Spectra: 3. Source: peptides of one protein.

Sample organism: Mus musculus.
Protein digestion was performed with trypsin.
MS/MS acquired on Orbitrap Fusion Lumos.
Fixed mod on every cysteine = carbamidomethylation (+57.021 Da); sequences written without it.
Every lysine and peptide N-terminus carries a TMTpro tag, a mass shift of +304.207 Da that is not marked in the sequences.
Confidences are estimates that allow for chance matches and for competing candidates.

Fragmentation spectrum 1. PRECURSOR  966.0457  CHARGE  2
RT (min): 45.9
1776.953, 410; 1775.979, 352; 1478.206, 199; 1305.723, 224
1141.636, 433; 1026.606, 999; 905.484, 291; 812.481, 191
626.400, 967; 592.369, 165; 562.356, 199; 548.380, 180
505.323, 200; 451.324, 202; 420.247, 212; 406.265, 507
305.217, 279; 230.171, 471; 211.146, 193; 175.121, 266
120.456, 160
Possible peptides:
* TVGIDDLTGEPLIQR	0.99
Explained peaks: 175.121 = y(1)+, 626.400 = y(5)+, 812.481 = y(7)+, 1026.606 = y(9)+, 1141.636 = y(10)+, 406.265 = b(1)+, 505.323 = b(2)+, 562.356 = b(3)+, 905.484 = b(6)+, 211.146 = internal PL, 305.217 = intact tag

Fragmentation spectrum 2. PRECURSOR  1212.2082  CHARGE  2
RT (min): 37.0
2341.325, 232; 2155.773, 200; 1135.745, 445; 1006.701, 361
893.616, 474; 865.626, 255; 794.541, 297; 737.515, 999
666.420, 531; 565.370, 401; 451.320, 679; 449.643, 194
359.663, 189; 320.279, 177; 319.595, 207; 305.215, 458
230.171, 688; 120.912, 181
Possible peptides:
* KGVLETFSGTETNK	0.99
Explained peaks: 451.320 = y(1)+, 565.370 = y(2)+, 666.420 = y(3)+, 737.515 = b(1)+, 794.541 = b(2)+, 893.616 = b(3)+, 1006.701 = b(4)+, 1135.745 = b(5)+, 865.626 = a(3)+, 305.215 = intact tag

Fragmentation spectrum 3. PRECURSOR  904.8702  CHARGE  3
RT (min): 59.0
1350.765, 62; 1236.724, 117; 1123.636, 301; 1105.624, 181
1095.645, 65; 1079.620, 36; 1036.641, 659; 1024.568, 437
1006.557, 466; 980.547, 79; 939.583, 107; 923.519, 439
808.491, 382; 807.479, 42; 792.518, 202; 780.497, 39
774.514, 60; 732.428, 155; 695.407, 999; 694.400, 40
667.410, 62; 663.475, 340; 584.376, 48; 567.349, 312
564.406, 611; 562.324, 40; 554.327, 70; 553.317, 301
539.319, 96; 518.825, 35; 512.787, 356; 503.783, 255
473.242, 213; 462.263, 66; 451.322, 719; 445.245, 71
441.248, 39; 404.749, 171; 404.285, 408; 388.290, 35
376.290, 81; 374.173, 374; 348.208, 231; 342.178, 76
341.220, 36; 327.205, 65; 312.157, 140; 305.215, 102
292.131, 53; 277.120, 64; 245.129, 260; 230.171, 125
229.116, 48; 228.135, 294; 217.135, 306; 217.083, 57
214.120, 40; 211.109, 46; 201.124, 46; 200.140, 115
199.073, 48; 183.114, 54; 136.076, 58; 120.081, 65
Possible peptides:
* VYQIDTVINLNVPFEVIK	0.99
Explained peaks: 451.322 = y(1)+, 564.406 = y(2)+, 663.475 = y(3)+, 792.518 = y(4)+, 939.583 = y(5)+, 1036.641 = y(6)+, 518.825 = y(6)++, 404.285 = b(1)+, 567.349 = b(2)+, 695.407 = b(3)+, 808.491 = b(4)+, 923.519 = b(5)+, 1024.568 = b(6)+, 1123.636 = b(7)+, 1236.724 = b(8)+, 1350.765 = b(9)+, 774.514 = y(4)-H2O+, 1006.557 = b(6)-H2O+, 1105.624 = b(7)-H2O+, 376.290 = a(1)+, 667.410 = a(3)+, 780.497 = a(4)+, 1095.645 = a(7)+, 183.114 = internal TV-H2O, 199.073 = internal DT-H2O, 200.140 = internal IN-CO, 201.124 = internal TV, 214.120 = internal NV, 217.083 = internal DT, 217.135 = internal PF-CO, 228.135 = internal IN, 245.129 = internal PF, 277.120 = internal FE, 292.131 = internal YQ, 327.205 = internal VIN, 341.220 = internal INL, 342.178 = internal NLN, 374.173 = internal PFE, 441.248 = internal NLNV, 473.242 = internal VPFE, 120.081 = F immonium, 136.076 = Y immonium, 305.215 = intact tag

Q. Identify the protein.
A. GTP:AMP phosphotransferase AK3, mitochondrial (Ak3, Q9WTP7).

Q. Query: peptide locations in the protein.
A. VYQIDTVINLNVPFEVIK (105-122), TVGIDDLTGEPLIQR (147-161), KGVLETFSGTETNK (190-203).

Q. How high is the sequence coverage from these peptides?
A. A total of 47 of 227 residues (21%).